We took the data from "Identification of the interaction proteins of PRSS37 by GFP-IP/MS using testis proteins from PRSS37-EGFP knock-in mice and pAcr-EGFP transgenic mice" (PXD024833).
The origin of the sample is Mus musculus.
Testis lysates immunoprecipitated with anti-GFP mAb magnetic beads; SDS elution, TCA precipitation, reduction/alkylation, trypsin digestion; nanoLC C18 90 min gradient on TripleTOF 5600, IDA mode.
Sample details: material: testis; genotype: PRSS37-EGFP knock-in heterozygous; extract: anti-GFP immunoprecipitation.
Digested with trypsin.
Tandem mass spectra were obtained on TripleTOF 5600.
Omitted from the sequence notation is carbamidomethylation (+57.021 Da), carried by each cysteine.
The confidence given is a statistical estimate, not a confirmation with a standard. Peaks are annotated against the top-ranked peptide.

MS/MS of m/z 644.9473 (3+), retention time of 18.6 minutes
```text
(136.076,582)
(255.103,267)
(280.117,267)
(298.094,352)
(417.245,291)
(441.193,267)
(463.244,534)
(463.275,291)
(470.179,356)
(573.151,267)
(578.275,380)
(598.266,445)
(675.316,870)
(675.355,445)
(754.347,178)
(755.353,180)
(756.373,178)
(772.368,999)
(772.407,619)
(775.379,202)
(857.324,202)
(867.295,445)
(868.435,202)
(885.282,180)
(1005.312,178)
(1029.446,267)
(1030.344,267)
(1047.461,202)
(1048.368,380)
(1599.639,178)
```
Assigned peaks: 136.076 [immonium Y] | 298.094 [internal CH] | 463.244 [y3] | 573.151 [internal CHCD] | 578.275 [y4] | 598.266 [internal PPDCK] | 675.316 [y5] | 754.347 [y6-H2O] | 755.353 [y6-NH3] | 772.368 [y6] | 867.295 [b7-H2O] | 868.435 [y7-NH3] | 885.282 [b7] | 1030.344 [b8-H2O] | 1048.368 [b8]
Sequences that fit:
1. NCHCDPTYLPPDCKR (0.90)
PTMs: only the fixed ones; Theoretical neutral mass: 1931.8077 Da; Share of listed intensity explained: 60%; Bond coverage: 6 of 14; From protein: Disintegrin and metalloproteinase domain-containing protein 2 (Adam2, Q60718); Taxon: Mus musculus; Stretches of unproven order: N1-T7, C13-R15